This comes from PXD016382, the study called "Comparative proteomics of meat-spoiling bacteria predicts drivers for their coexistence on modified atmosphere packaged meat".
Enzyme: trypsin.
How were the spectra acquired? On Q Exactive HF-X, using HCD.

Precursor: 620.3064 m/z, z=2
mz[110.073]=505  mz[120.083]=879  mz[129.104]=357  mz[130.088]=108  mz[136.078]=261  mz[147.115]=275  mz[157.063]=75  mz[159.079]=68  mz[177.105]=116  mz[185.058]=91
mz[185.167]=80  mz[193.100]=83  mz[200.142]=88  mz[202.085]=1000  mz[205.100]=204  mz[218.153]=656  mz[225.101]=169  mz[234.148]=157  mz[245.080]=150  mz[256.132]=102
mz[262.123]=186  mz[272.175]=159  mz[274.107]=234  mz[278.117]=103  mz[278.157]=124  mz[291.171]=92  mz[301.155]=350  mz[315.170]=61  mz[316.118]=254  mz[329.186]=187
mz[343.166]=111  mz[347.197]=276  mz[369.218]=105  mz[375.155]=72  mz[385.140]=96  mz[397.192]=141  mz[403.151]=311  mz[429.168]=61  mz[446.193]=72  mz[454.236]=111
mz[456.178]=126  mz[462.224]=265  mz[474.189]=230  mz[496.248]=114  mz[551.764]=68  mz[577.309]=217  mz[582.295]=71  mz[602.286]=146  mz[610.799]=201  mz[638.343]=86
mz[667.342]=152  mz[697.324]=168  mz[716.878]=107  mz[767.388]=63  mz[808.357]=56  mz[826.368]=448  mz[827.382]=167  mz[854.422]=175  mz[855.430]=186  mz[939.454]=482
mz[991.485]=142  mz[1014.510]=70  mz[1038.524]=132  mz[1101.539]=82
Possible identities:
1. SNVLEDQYGSK | 0.99
Molecular formula: C52H82N14O21 | Matched intensity: 33% | Bonds covered: 9 of 10 | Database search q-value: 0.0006 | Taxon: Carnobacterium maltaromaticum
Assignments: y1-H2O 129.104; y1-NH3 130.088; imm Y 136.078; y1 147.115; b2-NH3 185.058; b2 202.085; y2 234.148; y3 291.171; b3 301.155; y4 454.236; y5 582.295; y6 697.324; y7-H2O 808.357; y7 826.368; y8 939.454; y9 1038.524